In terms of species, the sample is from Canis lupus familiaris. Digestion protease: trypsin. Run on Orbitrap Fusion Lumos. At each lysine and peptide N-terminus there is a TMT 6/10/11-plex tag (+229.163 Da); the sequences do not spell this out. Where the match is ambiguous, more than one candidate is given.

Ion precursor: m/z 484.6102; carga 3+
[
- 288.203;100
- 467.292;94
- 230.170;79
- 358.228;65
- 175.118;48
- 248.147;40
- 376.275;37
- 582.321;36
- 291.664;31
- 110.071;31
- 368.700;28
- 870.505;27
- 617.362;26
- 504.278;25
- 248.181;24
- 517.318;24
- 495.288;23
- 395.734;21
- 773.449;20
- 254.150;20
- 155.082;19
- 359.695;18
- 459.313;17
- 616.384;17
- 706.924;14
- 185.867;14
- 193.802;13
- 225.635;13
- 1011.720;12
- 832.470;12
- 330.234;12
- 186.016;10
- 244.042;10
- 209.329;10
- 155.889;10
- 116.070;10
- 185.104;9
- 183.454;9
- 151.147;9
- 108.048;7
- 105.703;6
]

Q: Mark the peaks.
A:
y2: 288.20
a2: 467.29
intact tag: 230.17
b1: 358.23
y1: 175.12
b2 2+: 248.15
b3: 582.32
b3 2+: 291.66
immonium H: 110.07
b5 2+: 368.70
y8: 870.51
y5: 617.36
y4: 504.28
b2: 495.29
y7: 773.45
internal PGV: 254.15
internal PG: 155.08
b5-H2O 2+: 359.70
a1: 330.23

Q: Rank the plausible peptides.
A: QHSPGVLTDLR
Estimated confidence: 99%

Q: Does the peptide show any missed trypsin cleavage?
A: None present.

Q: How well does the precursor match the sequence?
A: The calculated m/z comes out at 484.6104, for an error of -0.5 ppm.

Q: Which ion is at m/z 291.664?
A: The ion at m/z 291.664 is b3 2+, corresponding to the first 3 residues (QHS), charge 2+.

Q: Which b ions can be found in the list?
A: b1, b2, b3 and b5.